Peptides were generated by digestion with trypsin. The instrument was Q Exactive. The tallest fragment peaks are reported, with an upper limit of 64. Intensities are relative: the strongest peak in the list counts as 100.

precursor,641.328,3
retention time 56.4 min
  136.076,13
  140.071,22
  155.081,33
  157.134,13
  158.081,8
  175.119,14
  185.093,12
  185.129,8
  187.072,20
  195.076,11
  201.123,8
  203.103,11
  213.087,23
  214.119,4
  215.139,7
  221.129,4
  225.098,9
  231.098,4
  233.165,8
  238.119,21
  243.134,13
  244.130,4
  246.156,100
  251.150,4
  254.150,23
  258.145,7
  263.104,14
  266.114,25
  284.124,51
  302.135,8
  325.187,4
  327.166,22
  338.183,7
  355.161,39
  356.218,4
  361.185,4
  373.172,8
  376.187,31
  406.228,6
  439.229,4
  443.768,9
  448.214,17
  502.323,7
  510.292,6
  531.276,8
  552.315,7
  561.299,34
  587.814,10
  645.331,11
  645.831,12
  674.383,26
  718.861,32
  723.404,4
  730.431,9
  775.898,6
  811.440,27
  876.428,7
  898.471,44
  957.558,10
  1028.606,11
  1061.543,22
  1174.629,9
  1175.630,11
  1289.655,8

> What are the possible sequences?
* ETAAIFDLYSHLLSDAR: 99%

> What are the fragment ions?
- immonium Y, 136.076
- internal-AI-28, 157.134
- y1, 175.119
- internal-AI, 185.129
- internal-DA, 187.072
- internal-LS, 201.123
- a2, 203.103
- b2-18, 213.087
- internal-SH, 225.098
- b2, 231.098
- internal-TAA, 244.130
- y2, 246.156
- internal-HL, 251.150
- internal-FD, 263.104
- b3-18, 284.124
- b3, 302.135
- internal-SHL, 338.183
- b4-18, 355.161
- y3, 361.185
- b4, 373.172
- internal-IFD, 376.187
- y7^2+, 406.228
- y4, 448.214
- y9^2+, 531.276
- y5, 561.299
- y10^2+, 587.814
- y11^2+, 645.331
- y11^2+ iso1, 645.831
- y6, 674.383
- y12^2+, 718.861
- y7, 811.440
- y8, 898.471
- y9, 1061.543
- y10, 1174.629
- y10 iso1, 1175.630
- y11, 1289.655

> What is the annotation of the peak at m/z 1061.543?
Peak at m/z 1061.543, assigned y9: the last 9 residues (YSHLLSDAR), charge 1+.

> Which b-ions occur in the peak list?
b2, b3 and b4.

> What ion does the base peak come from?
That peak, m/z 246.156, is y2: the last 2 residues (AR), charge 1+.

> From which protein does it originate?
Phosphoenolpyruvate-dependent phosphotransferase system (ptsP, P37178, Salmonella typhimurium), residues 237 to 253; the same sequence is also encoded elsewhere (other genes: 2).